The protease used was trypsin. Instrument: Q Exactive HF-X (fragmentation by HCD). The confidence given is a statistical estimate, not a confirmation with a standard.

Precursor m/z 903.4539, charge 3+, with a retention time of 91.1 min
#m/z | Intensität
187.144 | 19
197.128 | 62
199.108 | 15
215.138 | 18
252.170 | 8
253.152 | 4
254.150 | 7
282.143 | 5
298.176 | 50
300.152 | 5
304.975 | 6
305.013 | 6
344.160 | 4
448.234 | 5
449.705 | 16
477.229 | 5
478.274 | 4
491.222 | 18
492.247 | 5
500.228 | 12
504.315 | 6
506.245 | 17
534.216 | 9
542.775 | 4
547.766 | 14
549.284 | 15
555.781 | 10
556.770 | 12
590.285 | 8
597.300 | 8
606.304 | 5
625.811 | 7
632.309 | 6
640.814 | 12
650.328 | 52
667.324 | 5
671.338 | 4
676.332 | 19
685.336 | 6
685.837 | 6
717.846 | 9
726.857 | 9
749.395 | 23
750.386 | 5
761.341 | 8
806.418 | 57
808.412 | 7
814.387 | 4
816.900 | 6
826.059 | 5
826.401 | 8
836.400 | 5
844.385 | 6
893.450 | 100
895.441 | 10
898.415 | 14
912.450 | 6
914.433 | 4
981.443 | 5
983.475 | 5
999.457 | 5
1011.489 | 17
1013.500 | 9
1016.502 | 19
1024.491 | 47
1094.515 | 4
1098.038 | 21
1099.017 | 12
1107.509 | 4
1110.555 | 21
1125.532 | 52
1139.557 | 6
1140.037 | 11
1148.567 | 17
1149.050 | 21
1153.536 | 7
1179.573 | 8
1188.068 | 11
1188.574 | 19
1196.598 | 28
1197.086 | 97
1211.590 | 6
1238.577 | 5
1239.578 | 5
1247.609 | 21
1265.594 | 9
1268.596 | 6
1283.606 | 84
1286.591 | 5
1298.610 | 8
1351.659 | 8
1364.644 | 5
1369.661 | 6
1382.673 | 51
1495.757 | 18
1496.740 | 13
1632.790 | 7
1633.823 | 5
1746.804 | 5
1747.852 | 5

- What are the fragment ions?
  187.14 is a2, 197.13 is b2-H2O, 199.11 is internal TP, 215.14 is b2, 298.18 is b3-H2O, 448.23 is y3, 478.27 is internal LNHL, 534.22 is internal PTYGD, 549.28 is y4, 590.29 is y11-NH3++, 632.31 is y5-H2O, 650.33 is y5, 749.40 is y6, 806.42 is y7, 808.41 is y15-NH3++, 816.90 is y15++, 893.45 is y8, 1016.50 is y19++, 1024.49 is y9, 1098.04 is y20++, 1107.51 is y10-H2O, 1125.53 is y10, 1139.56 is y21-H2O++, 1140.04 is y21-NH3++, 1148.57 is y21++, 1188.07 is y22-H2O++, 1188.57 is y22-NH3++, 1197.09 is y22++, 1247.61 is y23++, 1265.59 is y12-H2O, 1283.61 is y12, 1364.64 is y13-H2O, 1382.67 is y13, 1495.76 is y14, 1632.79 is y15

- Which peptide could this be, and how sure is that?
  LTTPTYGDLNHLVSATMSGVTTC(cam)LR
Confidence: 99%

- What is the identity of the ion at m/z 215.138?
  At m/z 215.138: b2, corresponding to the first 2 residues (LT), charge 1+.

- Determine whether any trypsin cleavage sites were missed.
  None present.

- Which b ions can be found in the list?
  b2.